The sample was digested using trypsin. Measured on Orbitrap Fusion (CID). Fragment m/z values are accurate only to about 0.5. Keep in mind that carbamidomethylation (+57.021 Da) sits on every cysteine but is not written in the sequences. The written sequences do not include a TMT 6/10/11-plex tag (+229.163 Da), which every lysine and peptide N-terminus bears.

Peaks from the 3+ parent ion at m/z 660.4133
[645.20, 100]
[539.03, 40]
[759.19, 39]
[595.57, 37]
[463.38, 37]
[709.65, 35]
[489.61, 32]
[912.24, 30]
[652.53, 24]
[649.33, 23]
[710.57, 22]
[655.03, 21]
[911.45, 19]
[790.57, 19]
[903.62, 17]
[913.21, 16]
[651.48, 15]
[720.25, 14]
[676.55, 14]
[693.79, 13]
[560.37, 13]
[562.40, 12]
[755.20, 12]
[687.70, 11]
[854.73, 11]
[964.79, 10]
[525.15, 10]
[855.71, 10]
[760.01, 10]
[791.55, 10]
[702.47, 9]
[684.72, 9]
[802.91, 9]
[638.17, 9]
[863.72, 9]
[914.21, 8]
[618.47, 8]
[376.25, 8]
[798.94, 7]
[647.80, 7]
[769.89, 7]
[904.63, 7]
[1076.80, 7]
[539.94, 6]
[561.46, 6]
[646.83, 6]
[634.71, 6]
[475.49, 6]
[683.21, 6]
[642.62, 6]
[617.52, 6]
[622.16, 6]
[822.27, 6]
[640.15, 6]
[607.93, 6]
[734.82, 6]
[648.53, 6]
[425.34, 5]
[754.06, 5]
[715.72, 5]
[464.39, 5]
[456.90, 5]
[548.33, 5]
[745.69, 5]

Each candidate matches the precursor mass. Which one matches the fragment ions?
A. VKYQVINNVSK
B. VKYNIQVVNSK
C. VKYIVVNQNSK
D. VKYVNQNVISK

Candidate A, VKYQVINNVSK. b and y ion matches: 16 for A, 11 for B, 7 for C and 9 for D.

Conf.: secure, 99%
Fragment assignments: 376.25 y1, 425.34 b3++, 463.38 y2, 464.39 y2 13C, 489.61 b4++, 539.03 b5++, 562.40 y3, 595.57 b6++, 652.53 b7++, 676.55 y4, 709.65 b8++, 759.19 b9++, 790.57 y5, 791.55 y5 13C, 802.91 b10++, 903.62 y6, 904.63 y6 13C, 1076.80 b5